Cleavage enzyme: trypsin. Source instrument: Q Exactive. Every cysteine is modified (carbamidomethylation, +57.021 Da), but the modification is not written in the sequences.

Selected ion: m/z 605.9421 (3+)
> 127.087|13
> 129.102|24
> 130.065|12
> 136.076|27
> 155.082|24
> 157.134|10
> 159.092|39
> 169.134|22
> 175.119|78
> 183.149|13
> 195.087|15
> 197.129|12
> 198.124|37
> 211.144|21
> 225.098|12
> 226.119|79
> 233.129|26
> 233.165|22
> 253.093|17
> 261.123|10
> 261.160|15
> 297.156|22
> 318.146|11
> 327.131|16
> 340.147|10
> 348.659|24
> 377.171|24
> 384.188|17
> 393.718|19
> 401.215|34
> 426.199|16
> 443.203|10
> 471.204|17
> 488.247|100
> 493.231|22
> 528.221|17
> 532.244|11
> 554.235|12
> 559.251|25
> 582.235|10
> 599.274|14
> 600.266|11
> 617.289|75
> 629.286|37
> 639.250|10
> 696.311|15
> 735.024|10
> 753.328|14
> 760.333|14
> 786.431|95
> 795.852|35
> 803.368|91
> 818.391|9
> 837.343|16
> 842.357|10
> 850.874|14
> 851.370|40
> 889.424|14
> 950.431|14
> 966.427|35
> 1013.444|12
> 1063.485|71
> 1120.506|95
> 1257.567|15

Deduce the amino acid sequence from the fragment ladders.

The precursor sits at m/z 605.9421 with charge 3+, so the neutral mass is 1814.804 Da.

Reading the y ions from the C-terminus, with water plus a proton (19.018) as the start:
y1 175.119: +156.101 = R
y3 401.215: +226.096 = possibly E + P (order not shown)
y4 488.247: +87.032 = S
y5 617.289: +129.042 = E
y6 803.368: +186.079 = W
y7 966.427: +163.059 = Y
y8 1063.485: +97.058 = P
y9 1120.506: +57.021 = G
y10 1257.567: +137.061 = H
Taking the last y ion from MH+ leaves 558.24 = a stretch of undetermined residues

Reading from the N-terminal end, the b series starts at a proton (1.007):
b2 226.119: +225.112 = possibly P + Q (order not shown)
b3 297.156: +71.037 = A
b5 559.251: +262.095 = possibly D + F, or M + M (order not shown)
b6 696.311: +137.060 = H
b7 753.328: +57.017 = G
b9 1013.444: +260.116 = possibly L/I + M(+15.99), or P + Y (order not shown)

Together the steps give [225.112 Da]A[262.095 Da]HGPYWES[226.096 Da]R, with each open stretch written as its mass.

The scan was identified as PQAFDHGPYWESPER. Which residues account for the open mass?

225.112: PQ, 225.111 by calculation
262.095: FD, 262.095 by calculation
226.096: PE, 226.095 by calculation
Peptide mass: 1814.801 Da (calculated).

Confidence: firm
Interpreted peaks:
127.09  int(GP-28)
136.08  imm Y
155.08  int(GP)
159.09  imm W
175.12  y1
195.09  int(HG)
198.12  a2
225.10  int(DH-28)
226.12  b2
233.13  int(PY-28)
253.09  int(DH)
261.12  int(PY)
297.16  b3
318.15  int(GPY)
340.15  b6-17(2+)
348.66  b6(2+)
377.17  b7(2+)
384.19  y3-17
401.22  y3
488.25  y4
532.24  y8(2+)
559.25  b5
599.27  y5-18
600.27  b10(2+)
617.29  y5
629.29  y10(2+)
696.31  b6
753.33  b7
760.33  y12(2+)
795.85  y13(2+)
803.37  y6
850.87  y14-18(2+)
851.37  y14-17(2+)
966.43  y7
1013.44  b9
1063.49  y8
1120.51  y9
1257.57  y10